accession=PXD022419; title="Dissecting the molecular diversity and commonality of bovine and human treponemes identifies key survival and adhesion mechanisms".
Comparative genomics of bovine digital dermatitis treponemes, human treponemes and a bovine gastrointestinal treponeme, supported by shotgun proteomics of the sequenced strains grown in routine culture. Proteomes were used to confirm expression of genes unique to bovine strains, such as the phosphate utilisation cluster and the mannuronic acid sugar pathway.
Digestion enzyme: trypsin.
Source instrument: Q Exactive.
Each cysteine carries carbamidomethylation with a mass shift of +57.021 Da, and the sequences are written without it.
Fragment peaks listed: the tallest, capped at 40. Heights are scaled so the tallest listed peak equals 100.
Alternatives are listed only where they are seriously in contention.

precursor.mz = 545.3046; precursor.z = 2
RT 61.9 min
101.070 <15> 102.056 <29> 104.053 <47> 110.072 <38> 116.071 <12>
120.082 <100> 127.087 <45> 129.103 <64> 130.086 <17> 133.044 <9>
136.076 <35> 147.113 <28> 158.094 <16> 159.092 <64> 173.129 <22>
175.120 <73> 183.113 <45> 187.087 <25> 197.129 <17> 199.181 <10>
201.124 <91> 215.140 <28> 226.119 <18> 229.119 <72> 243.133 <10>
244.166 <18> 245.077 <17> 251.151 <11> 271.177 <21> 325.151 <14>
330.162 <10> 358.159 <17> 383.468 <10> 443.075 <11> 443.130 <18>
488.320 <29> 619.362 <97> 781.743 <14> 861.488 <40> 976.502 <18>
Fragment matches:
  175.120 y1 +R
  488.320 y4 +SIL
  619.362 y5 +M
  861.488 y7 +EI
  229.119 b2 +LD
  358.159 b3 +E
  158.094 y1-NH3
  271.177 y2-NH3
  201.124 a2
  215.140 int. EI-CO
  243.133 int. EI
  245.077 int. DE
  102.056 E immonium
  104.053 M immonium
Best match: LDEIMSILR
P(correct): 99%
Also possible: nothing close
Formula: C47H84N12O15S
Calculated mass: 1088.5900 Da
Mass error: +4.3 ppm
Intensity explained: 46%
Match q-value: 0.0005
From protein: MBL fold metallo-hydrolase (FUT82_04235, A0A0B7GTR1)
Measured neutral mass: 1088.595 Da
Stretches of unproven order: L1-D2, S6-L8